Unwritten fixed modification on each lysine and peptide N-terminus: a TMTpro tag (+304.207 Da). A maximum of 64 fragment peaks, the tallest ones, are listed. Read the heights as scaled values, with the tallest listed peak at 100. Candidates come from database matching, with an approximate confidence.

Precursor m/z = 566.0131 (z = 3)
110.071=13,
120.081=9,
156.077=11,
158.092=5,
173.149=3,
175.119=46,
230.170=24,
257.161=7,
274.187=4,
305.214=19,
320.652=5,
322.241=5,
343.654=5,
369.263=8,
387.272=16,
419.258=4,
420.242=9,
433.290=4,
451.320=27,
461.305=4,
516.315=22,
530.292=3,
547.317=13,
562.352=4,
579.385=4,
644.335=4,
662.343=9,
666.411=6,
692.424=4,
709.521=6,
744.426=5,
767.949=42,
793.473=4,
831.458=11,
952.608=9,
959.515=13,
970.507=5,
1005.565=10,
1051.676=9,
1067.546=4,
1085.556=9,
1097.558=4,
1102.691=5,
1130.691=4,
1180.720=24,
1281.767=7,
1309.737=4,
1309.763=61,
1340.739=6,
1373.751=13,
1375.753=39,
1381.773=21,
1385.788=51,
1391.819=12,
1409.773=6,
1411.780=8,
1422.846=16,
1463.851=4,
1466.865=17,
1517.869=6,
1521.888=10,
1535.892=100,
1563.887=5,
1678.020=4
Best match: KQSVEEIVR (99%)
Monoisotopic mass: 1695.0176 Da
Precursor mass error: -0.1 ppm
Backbone bonds with an ion: 8 of 8
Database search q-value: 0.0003
From protein: Phosphoglucomutase-like protein 5 (Pgm5, Q8BZF8)
Protein positions: 411-419
Observed mass: 1695.017 Da
Peak identities:
* 175.119 = y1
* 274.187 = y2
* 387.272 = y3
* 516.315 = y4
* 744.426 = y6
* 831.458 = y7
* 959.515 = y8
* 369.263 = b1++
* 433.290 = b2++
* 952.608 = b3
* 1051.676 = b4
* 1180.720 = b5
* 1309.763 = b6
* 1422.846 = b7
* 158.092 = y1-NH3
* 257.161 = y2-NH3
* 709.521 = a1
* 1281.767 = a6
* 305.214 = whole tag

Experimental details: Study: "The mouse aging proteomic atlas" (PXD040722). Source organism: Mus musculus. The sample: strain: C57BL/6J; genotype: wild type; mixed in run: ages 6, 15, 24 and 30 months. Protease used: trypsin. The mass spectrometer used for acquisition was Orbitrap Fusion Lumos.